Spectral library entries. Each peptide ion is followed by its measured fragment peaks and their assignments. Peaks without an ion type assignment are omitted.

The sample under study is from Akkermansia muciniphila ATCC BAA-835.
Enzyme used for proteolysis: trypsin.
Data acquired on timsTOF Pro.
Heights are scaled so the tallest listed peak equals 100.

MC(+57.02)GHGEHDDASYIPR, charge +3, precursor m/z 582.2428
{255.145, 2.5} [y2-17]
{385.255, 4.4} [y3]
{462.657, 6.2} [b8^2+]
{520.170, 5.3} [b9^2+]
{548.319, 5.6} [y4]
{555.689, 7.5} [b10^2+]
{590.195, 2.8} [b11-18^2+]
{635.352, 12.5} [y5]
{698.820, 2.6} [y12^2+]
{706.386, 11.4} [y6]
{821.419, 6.9} [y7]
{936.446, 5.4} [y8]
{1259.563, 6.0} [y11]
{1453.645, 29.0} [y13]
{1595.653, 5.9} [y14-18]
{1613.668, 32.2} [y14]
{1744.712, 100.0} [precursor]
Assignment confidence: near certain, 99%

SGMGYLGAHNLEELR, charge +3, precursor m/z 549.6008
{288.203, 3.9} [y2]
{333.122, 2.2} [b4]
{417.247, 1.5} [y3]
{543.598, 3.8} [precursor-18^3+]
{546.287, 4.4} [y4]
{659.371, 5.9} [y5]
{677.842, 2.5} [y12-17^2+]
{773.411, 10.4} [y6]
{910.470, 16.4} [y7]
{1020.513, 2.3} [y9-18]
{1038.532, 25.2} [y9]
{1134.591, 2.4} [y10-17]
{1151.614, 34.5} [y10]
{1314.677, 17.6} [y11]
{1354.673, 4.9} [y12-17]
{1371.697, 100.0} [y12]
{1502.738, 24.9} [y13]
{1559.761, 13.4} [y14]
Assignment confidence: near certain, 99%